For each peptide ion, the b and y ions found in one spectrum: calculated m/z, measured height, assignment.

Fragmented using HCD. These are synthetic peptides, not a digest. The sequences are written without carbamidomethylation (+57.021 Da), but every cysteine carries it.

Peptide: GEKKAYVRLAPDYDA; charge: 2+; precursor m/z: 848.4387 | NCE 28
[
1381.711 <373> "y12"
1253.616 <776> "y11"
1182.579 <423> "y10"
1116.652 <910> "b10"
1019.516 <169> "y9"
920.447 <233> "y8"
803.915 <999> "b14++"
776.430 <105> "b7"
755.407 <837> "y13++"
746.401 <537> "b13++"
691.359 <148> "y12++"
664.870 <698> "b12++"
651.262 <131> "y6"
580.225 <827> "y5"
558.830 <151> "b10++"
514.298 <166> "b5"
443.261 <181> "b4"
368.145 <79> "y3"
315.166 <88> "b3"
]

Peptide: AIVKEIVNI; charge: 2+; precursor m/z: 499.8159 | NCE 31
[
867.530 <152> "b8"
814.503 <329> "y7"
753.487 <525> "b7"
715.435 <117> "y6"
654.419 <999> "b6"
541.334 <651> "b5"
412.292 <91> "b4"
345.213 <45> "y3"
284.197 <141> "b3"
246.145 <633> "y2"
185.128 <572> "b2"
132.102 <569> "y1"
]

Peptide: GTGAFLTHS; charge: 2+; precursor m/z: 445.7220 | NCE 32
[
732.367 <422> "y7"
675.346 <119> "y6"
604.309 <523> "y5"
457.241 <585> "y4"
393.201 <18> "b8++"
344.156 <763> "y3"
338.177 <6> "y6++"
302.658 <156> "y5++"
287.135 <87> "b4"
243.109 <999> "y2"
229.124 <5> "y4++"
216.098 <61> "b3"
159.076 <400> "b2"
]

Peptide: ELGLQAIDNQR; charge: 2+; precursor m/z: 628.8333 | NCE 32
[
1014.533 <380> "y9"
957.511 <105> "y8"
844.427 <632> "y7"
716.369 <922> "y6"
645.331 <595> "y5"
612.335 <59> "b6"
541.298 <17> "b5"
532.247 <999> "y4"
479.259 <21> "y8++"
422.717 <19> "y7++"
417.220 <688> "y3"
413.239 <50> "b4"
323.169 <28> "y5++"
303.178 <77> "y2"
300.155 <347> "b3"
243.134 <155> "b2"
175.119 <168> "y1"
]

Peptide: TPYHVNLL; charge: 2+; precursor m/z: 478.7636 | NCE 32
[
855.472 <75> "y7"
825.425 <205> "b7"
758.420 <57> "y6"
712.341 <999> "b6"
598.298 <392> "b5"
595.356 <49> "y5"
499.230 <415> "b4"
458.297 <6> "y4"
428.240 <53> "y7++"
413.216 <42> "b7++"
362.171 <29> "b3"
359.229 <16> "y3"
356.674 <811> "b6++"
299.653 <38> "b5++"
250.119 <16> "b4++"
245.186 <263> "y2"
199.108 <109> "b2"
132.102 <526> "y1"
]

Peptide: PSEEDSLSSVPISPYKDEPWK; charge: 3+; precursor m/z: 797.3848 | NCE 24
[
1359.694 <369> "y11"
1262.642 <30> "y10"
1149.557 <118> "y9"
1147.047 <224> "y20++"
1103.531 <169> "y19++"
1062.526 <210> "y8"
1039.010 <84> "y18++"
1031.453 <127> "b10"
980.955 <40> "b18++"
974.489 <138> "y17++"
965.473 <24> "y7"
932.384 <91> "b9"
916.975 <163> "y16++"
916.433 <92> "b17++"
873.459 <53> "y15++"
845.352 <51> "b8"
816.917 <234> "y14++"
802.409 <46> "y6"
773.401 <69> "y13++"
758.320 <81> "b7"
729.885 <45> "y12++"
680.351 <999> "y11++"
674.314 <26> "y5"
645.236 <70> "b6"
631.824 <13> "y10++"
575.282 <221> "y9++"
559.287 <109> "y4"
558.204 <185> "b5"
531.766 <143> "y8++"
443.177 <140> "b4"
430.245 <130> "y3"
333.192 <16> "y2"
314.135 <92> "b3"
185.092 <205> "b2"
147.113 <83> "y1"
]

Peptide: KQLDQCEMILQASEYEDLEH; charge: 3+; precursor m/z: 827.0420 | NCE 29
[
1259.612 <83> "b10"
1220.507 <79> "y10"
1146.528 <263> "b9"
1092.448 <251> "y9"
1033.444 <320> "b8"
1021.411 <227> "y8"
934.379 <87> "y7"
902.404 <133> "b7"
805.336 <170> "y6"
729.858 <41> "b12++"
642.273 <64> "y5"
630.310 <61> "b10++"
573.768 <60> "b9++"
517.226 <115> "b8++"
513.230 <112> "y4"
451.705 <103> "b7++"
398.203 <53> "y3"
285.119 <66> "y2"
156.077 <999> "y1"
]

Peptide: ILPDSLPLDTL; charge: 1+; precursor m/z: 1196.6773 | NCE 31
[
970.509 <157> "y9"
671.397 <59> "y6"
639.371 <98> "b6"
558.313 <999> "y5"
526.287 <187> "b5"
439.255 <37> "b4"
324.228 <24> "b3"
227.175 <33> "b2"
]

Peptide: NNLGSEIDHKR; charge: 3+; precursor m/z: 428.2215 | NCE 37
[
941.480 <165> "y8"
884.458 <88> "y7"
797.426 <157> "y6"
668.384 <465> "y5"
555.300 <787> "y4"
527.786 <27> "y9++"
486.231 <7> "b5"
471.244 <312> "y8++"
442.733 <243> "y7++"
440.273 <999> "y3"
399.217 <104> "y6++"
342.177 <55> "b3"
334.696 <180> "y5++"
303.214 <327> "y2"
278.154 <76> "y4++"
229.093 <334> "b2"
220.640 <520> "y3++"
175.119 <556> "y1"
]

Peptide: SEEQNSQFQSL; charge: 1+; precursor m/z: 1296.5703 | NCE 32
[
950.385 <306> "b8"
803.317 <354> "b7"
675.258 <925> "b6"
588.226 <895> "b5"
474.183 <999> "b4"
346.124 <742> "b3"
217.082 <480> "b2"
]

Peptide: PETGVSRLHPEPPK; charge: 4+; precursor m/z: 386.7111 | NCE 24
[
840.457 <73> "b8"
650.836 <78> "b12++"
608.844 <111> "y11++"
602.309 <262> "b11++"
567.314 <99> "y5"
489.262 <568> "b9++"
482.928 <129> "y13+++"
439.914 <302> "y12+++"
434.226 <437> "b12+++"
401.875 <314> "b11+++"
364.190 <74> "b7++"
341.218 <726> "y3"
326.510 <57> "b9+++"
284.160 <999> "y5++"
244.166 <115> "y2"
227.103 <363> "b2"
171.113 <147> "y3++"
147.113 <300> "y1"
]